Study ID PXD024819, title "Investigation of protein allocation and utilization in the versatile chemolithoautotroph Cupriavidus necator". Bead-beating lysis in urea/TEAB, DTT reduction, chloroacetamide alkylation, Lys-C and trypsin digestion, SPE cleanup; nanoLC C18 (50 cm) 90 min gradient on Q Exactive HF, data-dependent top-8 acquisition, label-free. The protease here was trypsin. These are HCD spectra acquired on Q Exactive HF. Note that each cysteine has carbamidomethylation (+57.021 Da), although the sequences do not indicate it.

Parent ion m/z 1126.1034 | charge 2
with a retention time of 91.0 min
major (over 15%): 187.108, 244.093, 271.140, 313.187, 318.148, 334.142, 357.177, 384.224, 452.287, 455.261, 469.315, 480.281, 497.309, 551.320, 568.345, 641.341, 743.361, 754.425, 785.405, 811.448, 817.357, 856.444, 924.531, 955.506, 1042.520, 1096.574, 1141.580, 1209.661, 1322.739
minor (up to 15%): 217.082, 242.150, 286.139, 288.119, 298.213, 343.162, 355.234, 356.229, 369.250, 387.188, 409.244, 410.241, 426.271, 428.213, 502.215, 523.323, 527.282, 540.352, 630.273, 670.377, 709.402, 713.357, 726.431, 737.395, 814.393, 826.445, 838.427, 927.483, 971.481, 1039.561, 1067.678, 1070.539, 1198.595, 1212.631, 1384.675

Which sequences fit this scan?
  AAQLLAWGLDGLITDAVDQIAP, 0.99

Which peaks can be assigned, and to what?
y2: 187.108
int(TD): 217.082
int(QL): 242.150
int(DQ): 244.093
b3: 271.140
int(GLD): 286.139
int(TDA): 288.119
int(LLA): 298.213
int(AQL): 313.187
int(VDQ): 343.162
int(QLL): 355.234
a4: 356.229
int(DQI): 357.177
b4: 384.224
int(TDAV): 387.188
y4-H2O: 410.241
int(AQLL): 426.271
int(DQIA): 428.213
a5: 469.315
b5-NH3: 480.281
b5: 497.309
a6: 540.352
b6-NH3: 551.320
b6: 568.345
a7: 726.431
b7-NH3: 737.395
b7: 754.425
b8: 811.448
b9: 924.531
b10: 1039.561
b11: 1096.574
b12: 1209.661
b13: 1322.739